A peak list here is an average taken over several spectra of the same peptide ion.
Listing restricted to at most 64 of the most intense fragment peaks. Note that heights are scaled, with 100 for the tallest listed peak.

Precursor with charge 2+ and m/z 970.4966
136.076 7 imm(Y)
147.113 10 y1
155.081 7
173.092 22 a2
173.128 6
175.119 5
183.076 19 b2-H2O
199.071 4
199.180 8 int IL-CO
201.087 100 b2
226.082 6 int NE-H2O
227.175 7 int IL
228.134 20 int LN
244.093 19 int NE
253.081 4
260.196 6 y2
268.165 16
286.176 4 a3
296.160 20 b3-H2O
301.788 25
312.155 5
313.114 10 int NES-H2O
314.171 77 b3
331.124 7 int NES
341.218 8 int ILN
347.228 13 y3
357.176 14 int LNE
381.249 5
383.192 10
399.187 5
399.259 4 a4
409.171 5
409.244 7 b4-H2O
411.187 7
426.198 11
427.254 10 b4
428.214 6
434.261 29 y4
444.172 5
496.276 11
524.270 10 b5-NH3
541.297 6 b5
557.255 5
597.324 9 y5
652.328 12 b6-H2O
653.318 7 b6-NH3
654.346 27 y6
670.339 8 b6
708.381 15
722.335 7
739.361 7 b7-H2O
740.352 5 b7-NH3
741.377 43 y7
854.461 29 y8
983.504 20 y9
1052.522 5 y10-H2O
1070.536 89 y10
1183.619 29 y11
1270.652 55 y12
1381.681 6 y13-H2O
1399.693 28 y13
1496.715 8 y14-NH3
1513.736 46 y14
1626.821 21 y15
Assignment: EAILNESISELSGYSSLK
Match confidence: 0.99
Calculated monoisotopic mass: 1938.9786 Da
Intensity explained: 84%
Source protein: Sugar fermentation stimulation protein A (sfsA, P0A823)
Protein positions: 91-108
Taxon: Escherichia coli

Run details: The sample was obtained from Escherichia coli. Fragmentation | HCD.